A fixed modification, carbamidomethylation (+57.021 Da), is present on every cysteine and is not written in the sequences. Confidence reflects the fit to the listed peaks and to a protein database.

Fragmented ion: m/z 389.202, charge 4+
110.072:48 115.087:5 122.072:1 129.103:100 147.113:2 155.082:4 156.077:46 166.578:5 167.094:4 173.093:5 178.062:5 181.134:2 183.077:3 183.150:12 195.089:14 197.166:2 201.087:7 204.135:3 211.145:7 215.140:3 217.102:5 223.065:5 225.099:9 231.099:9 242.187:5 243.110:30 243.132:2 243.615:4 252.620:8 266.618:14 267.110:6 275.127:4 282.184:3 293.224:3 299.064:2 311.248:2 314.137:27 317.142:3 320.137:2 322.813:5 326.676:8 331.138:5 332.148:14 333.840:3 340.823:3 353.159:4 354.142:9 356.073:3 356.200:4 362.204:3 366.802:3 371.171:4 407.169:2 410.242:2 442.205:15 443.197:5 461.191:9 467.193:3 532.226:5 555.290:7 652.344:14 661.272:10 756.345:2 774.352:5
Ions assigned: 110.072 (immonium H) | 156.077 (y1) | 166.578 (b3++) | 167.094 (a2) | 173.093 (internal EA-CO) | 183.077 (internal EA-H2O) | 183.150 (internal PL-CO) | 195.089 (b2) | 201.087 (internal EA) | 211.145 (internal PL) | 225.099 (y2-H2O) | 231.099 (b4++) | 242.187 (internal LK) | 243.110 (y2) | 266.618 (b5++) | 267.110 (internal HE) | 275.127 (internal HH) | 282.184 (internal PLA) | 314.137 (b3-H2O) | 326.676 (y6++) | 331.138 (b6++) | 332.148 (b3) | 333.840 (b9+++) | 353.159 (y3-H2O) | 354.142 (y3-NH3) | 371.171 (y3) | 410.242 (internal PLAQ) | 442.205 (y4) | 461.191 (b4) | 467.193 (internal HEAE) | 532.226 (b5) | 555.290 (y5) | 652.344 (y6) | 661.272 (b6) | 756.345 (b7-H2O) | 774.352 (b7)
Rank 1: GHHEAELKPLAQSH (confidence 0.99)
Modified residues: none
Monoisotopic mass: 1552.7746 Da
Intensity explained: 67%
Bonds covered: 12 of 13
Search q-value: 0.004
Species: Equus caballus
Residues whose order the peaks leave open: G1-H2

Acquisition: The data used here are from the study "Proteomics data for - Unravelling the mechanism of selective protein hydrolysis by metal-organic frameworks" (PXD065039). Sample from Bos taurus. Recorded for this sample: material: purified myoglobin; treatment: UiO-66 hydrolysis. Proteolytic enzyme: trypsin. Run on Q Exactive HF.